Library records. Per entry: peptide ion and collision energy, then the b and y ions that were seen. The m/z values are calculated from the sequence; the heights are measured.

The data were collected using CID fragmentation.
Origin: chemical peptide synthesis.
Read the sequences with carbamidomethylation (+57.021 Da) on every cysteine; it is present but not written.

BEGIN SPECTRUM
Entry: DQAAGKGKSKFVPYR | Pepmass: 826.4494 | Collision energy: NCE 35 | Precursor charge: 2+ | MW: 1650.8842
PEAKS
- 244.093 (3.4) (b2)
- 315.130 (5.2) (b3)
- 338.182 (3.4) (y2)
- 386.167 (1.7) (b4)
- 435.235 (36.2) (y3)
- 443.188 (3.4) (b5)
- 512.801 (1.7) (y8(2+))
- 534.303 (17.2) (y4)
- 541.311 (3.4) (y9(2+))
- 571.283 (3.4) (b6)
- 605.359 (8.6) (y10(2+))
- 628.305 (5.2) (b7)
- 633.870 (12.1) (y11(2+))
- 669.388 (24.1) (y12(2+))
- 681.372 (13.8) (y5)
- 704.907 (22.4) (y13(2+))
- 739.394 (15.5) (b14(2+))
- 756.400 (6.9) (b8)
- 768.936 (100.0) (y14(2+))
- 809.467 (46.6) (y6)
- 843.432 (1.7) (b9)
- 896.499 (31.0) (y7)
- 971.527 (5.2) (b10)
- 1024.594 (10.3) (y8)
- 1081.615 (60.4) (y9)
- 1118.595 (3.4) (b11)
- 1209.710 (6.9) (y10)
- 1217.664 (22.4) (b12)
- 1266.732 (10.3) (y11)
- 1337.769 (3.4) (y12)
- 1408.806 (1.7) (y13)
- 1477.780 (5.2) (b14)
END SPECTRUM

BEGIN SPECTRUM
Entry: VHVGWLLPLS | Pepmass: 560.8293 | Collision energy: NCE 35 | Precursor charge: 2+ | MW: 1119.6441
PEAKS
- 219.134 (1.0) (y2)
- 316.187 (47.0) (y3)
- 429.271 (10.0) (y4)
- 451.766 (19.0) (b8(2+))
- 508.308 (20.0) (b9(2+))
- 542.355 (9.0) (y5)
- 579.304 (5.0) (b5)
- 692.388 (13.0) (b6)
- 805.472 (100.0) (b7)
- 902.525 (2.0) (b8)
- 1015.609 (2.0) (b9)
END SPECTRUM

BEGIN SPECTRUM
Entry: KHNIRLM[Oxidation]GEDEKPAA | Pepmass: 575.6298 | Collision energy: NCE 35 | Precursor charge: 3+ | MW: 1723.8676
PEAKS
- 258.145 (20.6) (y3)
- 515.282 (20.6) (y5)
- 548.290 (2.9) (b9(2+))
- 605.803 (17.6) (b10(2+))
- 670.325 (17.6) (b11(2+))
- 673.343 (8.8) (y12(2+))
- 730.364 (50.0) (y13(2+))
- 734.372 (35.3) (b12(2+))
- 798.894 (100.0) (y14(2+))
END SPECTRUM

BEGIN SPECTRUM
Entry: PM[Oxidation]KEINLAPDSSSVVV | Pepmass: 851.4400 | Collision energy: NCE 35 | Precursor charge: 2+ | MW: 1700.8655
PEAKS
- 373.190 (5.0) (b3)
- 502.233 (3.0) (b4)
- 577.319 (3.0) (y6)
- 615.317 (9.0) (b5)
- 650.316 (3.0) (b12(2+))
- 692.346 (3.0) (y7)
- 693.832 (4.0) (b13(2+))
- 729.360 (20.0) (b6)
- 743.366 (38.0) (b14(2+))
- 789.399 (71.0) (y8)
- 792.901 (45.0) (b15(2+))
- 802.914 (5.0) (y15(2+))
- 842.444 (27.0) (b7)
- 860.436 (11.0) (y9)
- 913.481 (100.0) (b8)
- 973.520 (3.0) (y10)
- 1010.534 (3.0) (b9)
- 1087.563 (6.0) (y11)
- 1125.561 (11.0) (b10)
- 1200.647 (2.0) (y12)
- 1212.593 (2.0) (b11)
- 1299.625 (2.0) (b12)
- 1386.657 (2.0) (b13)
- 1457.785 (3.0) (y14)
- 1485.725 (2.0) (b14)
END SPECTRUM

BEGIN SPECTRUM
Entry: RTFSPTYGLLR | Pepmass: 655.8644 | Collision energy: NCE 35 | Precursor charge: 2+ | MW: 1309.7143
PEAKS
- 258.156 (4.0) (b2)
- 288.203 (7.0) (y2)
- 311.190 (1.0) (y5(2+))
- 345.682 (1.0) (b6(2+))
- 361.713 (3.0) (y6(2+))
- 401.287 (5.0) (y3)
- 405.224 (10.0) (b3)
- 410.240 (7.0) (y7(2+))
- 427.214 (3.0) (b7(2+))
- 453.756 (2.0) (y8(2+))
- 455.725 (20.0) (b8(2+))
- 458.309 (15.0) (y4)
- 492.257 (27.0) (b4)
- 512.267 (6.0) (b9(2+))
- 527.290 (3.0) (y9(2+))
- 568.809 (8.0) (b10(2+))
- 577.814 (2.0) (y10(2+))
- 589.309 (3.0) (b5)
- 621.372 (18.0) (y5)
- 690.357 (22.0) (b6)
- 722.420 (10.0) (y6)
- 819.472 (70.0) (y7)
- 853.420 (27.0) (b7)
- 906.504 (43.0) (y8)
- 910.442 (67.0) (b8)
- 1023.526 (87.0) (b9)
- 1053.573 (68.0) (y9)
- 1136.610 (98.0) (b10)
- 1154.620 (100.0) (y10)
END SPECTRUM

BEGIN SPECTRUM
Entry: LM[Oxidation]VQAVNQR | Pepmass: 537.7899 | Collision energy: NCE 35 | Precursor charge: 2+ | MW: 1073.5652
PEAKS
- 175.119 (3.0) (y1)
- 261.127 (33.0) (b2)
- 303.178 (7.0) (y2)
- 360.195 (18.0) (b3)
- 407.730 (4.0) (y7(2+))
- 417.220 (46.0) (y3)
- 481.248 (10.0) (y8(2+))
- 488.254 (14.0) (b4)
- 516.289 (28.0) (y4)
- 559.291 (10.0) (b5)
- 587.326 (39.0) (y5)
- 658.359 (23.0) (b6)
- 715.385 (45.0) (y6)
- 772.402 (4.0) (b7)
- 814.453 (100.0) (y7)
- 900.461 (4.0) (b8)
END SPECTRUM

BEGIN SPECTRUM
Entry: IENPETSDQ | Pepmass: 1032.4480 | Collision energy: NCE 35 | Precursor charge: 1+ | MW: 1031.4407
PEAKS
- 357.177 (3.0) (b3)
- 450.183 (5.0) (y4)
- 454.230 (1.0) (b4)
- 579.226 (1.0) (y5)
- 583.272 (14.0) (b5)
- 676.278 (100.0) (y6)
- 684.320 (25.0) (b6)
- 771.352 (27.0) (b7)
- 790.321 (56.0) (y7)
- 886.379 (56.0) (b8)
END SPECTRUM

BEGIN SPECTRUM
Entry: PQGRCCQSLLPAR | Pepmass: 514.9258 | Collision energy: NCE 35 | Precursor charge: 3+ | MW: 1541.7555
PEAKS
- 175.119 (8.0) (y1)
- 226.119 (9.0) (b2)
- 228.650 (3.0) (y4(2+))
- 283.140 (1.0) (b3)
- 300.140 (1.0) (b5(2+))
- 343.209 (25.0) (y3)
- 380.155 (3.0) (b6(2+))
- 439.241 (3.0) (b4)
- 444.184 (15.0) (b7(2+))
- 456.293 (23.0) (y4)
- 487.700 (15.0) (b8(2+))
- 544.242 (16.0) (b9(2+))
- 569.377 (14.0) (y5)
- 599.272 (2.0) (b5)
- 600.784 (12.0) (b10(2+))
- 630.819 (2.0) (y10(2+))
- 649.311 (2.0) (b11(2+))
- 656.409 (18.0) (y6)
- 659.329 (100.0) (y11(2+))
- 684.829 (4.0) (b12(2+))
- 723.359 (50.0) (y12(2+))
- 759.302 (6.0) (b6)
- 784.468 (3.0) (y7)
END SPECTRUM

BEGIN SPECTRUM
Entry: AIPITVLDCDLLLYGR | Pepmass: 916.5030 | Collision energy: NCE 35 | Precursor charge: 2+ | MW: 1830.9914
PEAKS
- 395.204 (13.0) (y3)
- 496.313 (1.0) (b5)
- 508.288 (15.0) (y4)
- 595.381 (8.0) (b6)
- 621.372 (7.0) (y5)
- 708.465 (5.0) (b7)
- 734.456 (2.0) (y6)
- 823.492 (3.0) (b8)
- 824.442 (100.0) (y14(2+))
- 849.483 (3.0) (y7)
- 1009.514 (6.0) (y8)
- 1098.550 (1.0) (b10)
- 1124.541 (17.0) (y9)
- 1211.634 (4.0) (b11)
- 1237.625 (17.0) (y10)
- 1324.718 (9.0) (b12)
- 1336.693 (5.0) (y11)
- 1437.741 (12.0) (y12)
- 1600.865 (6.0) (b14)
- 1647.877 (1.0) (y14)
END SPECTRUM

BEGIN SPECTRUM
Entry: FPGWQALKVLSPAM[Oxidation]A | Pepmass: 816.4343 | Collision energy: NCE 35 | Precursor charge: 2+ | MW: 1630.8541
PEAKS
- 237.090 (6.9) (y2)
- 302.150 (2.8) (b3)
- 308.127 (4.2) (y3)
- 405.180 (55.6) (y4)
- 473.276 (1.4) (y9(2+))
- 488.229 (11.1) (b4)
- 492.212 (54.2) (y5)
- 514.290 (2.8) (b9(2+))
- 570.832 (4.2) (b10(2+))
- 572.823 (4.2) (y11(2+))
- 605.296 (8.3) (y6)
- 614.348 (12.5) (b11(2+))
- 616.288 (13.9) (b5)
- 662.874 (5.6) (b12(2+))
- 665.863 (2.8) (y12(2+))
- 687.325 (16.7) (b6)
- 694.374 (2.8) (y13(2+))
- 698.393 (11.1) (b13(2+))
- 704.365 (16.7) (y7)
- 742.900 (19.4) (y14(2+))
- 771.911 (72.2) (b14(2+))
- 800.409 (22.2) (b7)
- 832.460 (11.1) (y8)
- 928.504 (19.4) (b8)
- 945.544 (18.1) (y9)
- 1016.581 (22.2) (y10)
- 1027.572 (20.8) (b9)
- 1140.656 (100.0) (b10)
- 1144.639 (16.7) (y11)
- 1227.688 (87.5) (b11)
- 1324.741 (1.4) (b12)
- 1330.719 (4.2) (y12)
- 1387.740 (4.2) (y13)
- 1395.778 (6.9) (b13)
END SPECTRUM

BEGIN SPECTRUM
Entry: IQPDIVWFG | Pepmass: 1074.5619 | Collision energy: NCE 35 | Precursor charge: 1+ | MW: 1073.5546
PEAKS
- 409.187 (3.0) (y3)
- 454.230 (2.0) (b4)
- 508.255 (2.0) (y4)
- 567.314 (8.0) (b5)
- 621.340 (2.0) (y5)
- 666.382 (34.0) (b6)
- 833.419 (70.0) (y7)
- 852.461 (62.0) (b7)
- 999.530 (100.0) (b8)
END SPECTRUM

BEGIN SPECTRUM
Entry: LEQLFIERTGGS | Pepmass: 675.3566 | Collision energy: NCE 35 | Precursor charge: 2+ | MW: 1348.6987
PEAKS
- 243.134 (7.0) (b2)
- 303.646 (5.0) (y6(2+))
- 321.140 (13.0) (y4)
- 371.193 (31.0) (b3)
- 433.722 (2.0) (y8(2+))
- 477.242 (49.0) (y5)
- 484.277 (25.0) (b4)
- 490.264 (1.0) (y9(2+))
- 515.290 (4.0) (b8(2+))
- 554.293 (34.0) (y10(2+))
- 565.814 (12.0) (b9(2+))
- 594.325 (23.0) (b10(2+))
- 606.284 (85.0) (y6)
- 618.815 (9.0) (y11(2+))
- 622.835 (66.0) (b11(2+))
- 631.345 (45.0) (b5)
- 719.368 (80.0) (y7)
- 744.429 (41.0) (b6)
- 866.437 (100.0) (y8)
- 873.472 (30.0) (b7)
- 979.521 (34.0) (y9)
- 1029.573 (43.0) (b8)
- 1107.579 (15.0) (y10)
- 1130.620 (22.0) (b9)
- 1187.642 (5.0) (b10)
END SPECTRUM

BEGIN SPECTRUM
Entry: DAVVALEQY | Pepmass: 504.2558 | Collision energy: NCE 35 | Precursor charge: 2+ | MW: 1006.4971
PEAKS
- 182.081 (61.9) (y1)
- 286.140 (4.8) (b3)
- 310.140 (47.6) (y2)
- 439.182 (42.8) (y3)
- 456.245 (4.8) (b5)
- 552.266 (4.8) (y4)
- 569.329 (23.8) (b6)
- 698.372 (33.3) (b7)
- 722.372 (14.3) (y6)
- 821.440 (14.3) (y7)
- 826.430 (100.0) (b8)
END SPECTRUM

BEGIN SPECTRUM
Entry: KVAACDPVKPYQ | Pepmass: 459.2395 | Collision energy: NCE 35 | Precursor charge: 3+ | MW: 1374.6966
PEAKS
- 147.076 (13.0) (y1)
- 185.626 (2.2) (b4(2+))
- 228.171 (4.3) (b2)
- 265.641 (5.4) (b5(2+))
- 299.208 (5.4) (b3)
- 310.140 (1.1) (y2)
- 323.155 (22.8) (b6(2+))
- 366.208 (64.1) (y6(2+))
- 370.245 (10.9) (b4)
- 371.681 (12.0) (b7(2+))
- 407.193 (17.4) (y3)
- 421.215 (5.4) (b8(2+))
- 423.721 (15.2) (y7(2+))
- 485.263 (4.3) (b9(2+))
- 503.737 (1.1) (y8(2+))
- 530.276 (9.8) (b5)
- 533.789 (5.4) (b10(2+))
- 535.287 (17.4) (y4)
- 539.255 (1.1) (y9(2+))
- 574.774 (4.3) (y10(2+))
- 615.321 (100.0) (b11(2+))
- 624.308 (35.9) (y11(2+))
- 634.356 (8.7) (y5)
- 645.302 (48.9) (b6)
- 731.409 (28.3) (y6)
- 742.355 (3.3) (b7)
- 841.424 (9.8) (b8)
- 846.436 (3.3) (y7)
END SPECTRUM